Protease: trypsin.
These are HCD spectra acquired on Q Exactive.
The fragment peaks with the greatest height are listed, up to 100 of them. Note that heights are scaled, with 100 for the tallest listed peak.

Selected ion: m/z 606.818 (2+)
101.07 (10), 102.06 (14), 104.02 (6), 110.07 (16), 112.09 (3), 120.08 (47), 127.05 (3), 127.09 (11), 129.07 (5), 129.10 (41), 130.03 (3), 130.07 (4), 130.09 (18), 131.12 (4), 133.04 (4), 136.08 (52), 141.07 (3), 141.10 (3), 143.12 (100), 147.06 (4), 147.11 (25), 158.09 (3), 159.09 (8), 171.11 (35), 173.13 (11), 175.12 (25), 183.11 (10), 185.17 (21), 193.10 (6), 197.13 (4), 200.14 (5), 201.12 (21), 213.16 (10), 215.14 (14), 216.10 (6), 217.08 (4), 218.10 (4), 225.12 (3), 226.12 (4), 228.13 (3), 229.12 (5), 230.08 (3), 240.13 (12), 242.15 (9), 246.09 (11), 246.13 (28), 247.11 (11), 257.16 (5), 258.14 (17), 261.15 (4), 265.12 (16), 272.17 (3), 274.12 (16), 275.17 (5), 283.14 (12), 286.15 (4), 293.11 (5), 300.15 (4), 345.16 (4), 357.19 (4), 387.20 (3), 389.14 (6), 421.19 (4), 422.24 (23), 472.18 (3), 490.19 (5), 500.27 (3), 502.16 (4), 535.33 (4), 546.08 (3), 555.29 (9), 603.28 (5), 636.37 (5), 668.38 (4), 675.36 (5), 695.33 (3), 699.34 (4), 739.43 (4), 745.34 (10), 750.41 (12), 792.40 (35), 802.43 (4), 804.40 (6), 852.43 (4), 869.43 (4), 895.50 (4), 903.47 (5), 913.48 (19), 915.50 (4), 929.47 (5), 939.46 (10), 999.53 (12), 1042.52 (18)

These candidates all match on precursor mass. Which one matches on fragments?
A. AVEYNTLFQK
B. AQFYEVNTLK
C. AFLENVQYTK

AVEYNTLFQK, option A.

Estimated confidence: 0.99
Labelled peaks: {"101.07": "imm. Q", "102.06": "imm. E", "120.08": "imm. F", "129.10": "y1-H2O", "130.09": "y1-NH3", "136.08": "imm. Y", "143.12": "a2", "147.11": "y1", "171.11": "b2", "257.16": "y2-H2O", "258.14": "y2-NH3", "275.17": "y2", "300.15": "b3", "422.24": "y3", "535.33": "y4", "636.37": "y5", "750.41": "y6", "913.48": "y7", "1042.52": "y8"}